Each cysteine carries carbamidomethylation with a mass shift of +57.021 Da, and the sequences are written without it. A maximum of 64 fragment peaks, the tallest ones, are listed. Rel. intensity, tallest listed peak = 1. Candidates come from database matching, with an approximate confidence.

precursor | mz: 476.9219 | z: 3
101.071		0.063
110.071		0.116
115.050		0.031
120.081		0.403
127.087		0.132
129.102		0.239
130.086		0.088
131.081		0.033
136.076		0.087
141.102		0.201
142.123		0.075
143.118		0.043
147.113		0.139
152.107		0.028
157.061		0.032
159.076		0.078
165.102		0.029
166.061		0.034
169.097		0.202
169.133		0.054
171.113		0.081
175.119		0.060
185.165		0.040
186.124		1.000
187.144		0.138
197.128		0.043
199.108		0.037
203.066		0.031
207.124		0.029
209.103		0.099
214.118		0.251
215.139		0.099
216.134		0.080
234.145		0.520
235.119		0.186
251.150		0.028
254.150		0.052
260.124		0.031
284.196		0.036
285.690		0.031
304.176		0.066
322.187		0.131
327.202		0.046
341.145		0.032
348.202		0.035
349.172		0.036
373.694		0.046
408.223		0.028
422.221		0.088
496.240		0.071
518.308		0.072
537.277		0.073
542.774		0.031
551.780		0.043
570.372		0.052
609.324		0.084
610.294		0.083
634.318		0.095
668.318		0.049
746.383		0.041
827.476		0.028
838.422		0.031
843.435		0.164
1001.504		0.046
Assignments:
mz,ion
186.124,a2
234.145,y2
120.081,Imm-F
214.118,b2
129.102,y1-H2O
235.119,internal PH
843.435,y7
147.113,y1
187.144,internal LT-CO
110.071,Imm-H
215.139,internal LT
130.086,y1-NH3
422.221,y7 2+
609.324,y5
610.294,internal PHIFD
216.134,y2-H2O
159.076,internal TG
496.240,y4
373.694,y6 2+
1001.504,y9
327.202,b3
551.780,y10 2+
197.128,internal LT-H2O
746.383,y6
199.108,internal TP
349.172,y3
348.202,internal PHI
131.081,internal TG-CO
260.124,internal TGT
203.066,internal DS
542.774,y10-H2O 2+
207.124,internal PH-CO
251.150,internal HI
Best match: NVLTGTPHIFDSK (confidence 99%)
Monoisotopic mass: 1427.7409 Da | Explained intensity: 68% | Protein: Membrane protein (VSAL_I0755, B6EH13) | Organism: Aliivibrio salmonicida | Measured neutral mass: 1427.744 Da
Likely co-fragmented peptide: IGLMGYAAR (2+, m/z 476.26): b2 171.113, y1 175.119, b3 284.196, y5 537.277, y6 668.318, y8 838.422

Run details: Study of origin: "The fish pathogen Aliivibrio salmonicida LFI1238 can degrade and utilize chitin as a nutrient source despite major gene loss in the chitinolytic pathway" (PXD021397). The sample was taken from Aliivibrio salmonicida LFI1238. The sample: strain: LFI1238; medium: minimal medium with 1% beta-chitin as sole carbon source; time: mid-exponential phase. The proteins were cleaved with trypsin. Spectra were acquired by HCD fragmentation; the instrument was Q Exactive.